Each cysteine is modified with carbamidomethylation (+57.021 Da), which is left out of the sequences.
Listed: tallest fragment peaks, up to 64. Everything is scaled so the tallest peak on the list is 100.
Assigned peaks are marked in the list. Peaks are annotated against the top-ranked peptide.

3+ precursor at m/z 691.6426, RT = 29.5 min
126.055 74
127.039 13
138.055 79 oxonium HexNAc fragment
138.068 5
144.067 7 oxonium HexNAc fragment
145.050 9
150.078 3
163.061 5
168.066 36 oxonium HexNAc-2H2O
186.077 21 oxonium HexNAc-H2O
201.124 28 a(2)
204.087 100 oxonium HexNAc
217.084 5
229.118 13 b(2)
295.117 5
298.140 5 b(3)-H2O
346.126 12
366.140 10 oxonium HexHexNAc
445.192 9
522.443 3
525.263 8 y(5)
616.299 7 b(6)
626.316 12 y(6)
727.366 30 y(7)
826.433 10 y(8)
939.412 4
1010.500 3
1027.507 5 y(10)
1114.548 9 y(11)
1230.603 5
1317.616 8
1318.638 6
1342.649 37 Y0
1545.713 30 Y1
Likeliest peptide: DLSSN[+730.2644]VTTGSYAK
ID confidence: 90%
Also possible: none in contention
Modifications: an N-glycan of composition HexNAc2Hex2 on N5
Molecular formula: C84H137N17O43
Monoisotopic mass: 2071.9056 Da
Explained intensity: 72%
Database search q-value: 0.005
Species: Aspergillus oryzae
Neutral mass: 2071.906 Da

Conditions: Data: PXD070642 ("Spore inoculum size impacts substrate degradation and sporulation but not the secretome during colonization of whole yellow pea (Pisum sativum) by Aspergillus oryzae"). The study's record names Lathyrus oleraceus and Aspergillus oryzae RIB40. The sample: material: aqueous extract of colonized pea; time: 7 days; medium: whole yellow pea (solid-state fermentation). The digestion used trypsin. Run on Orbitrap Exploris 480.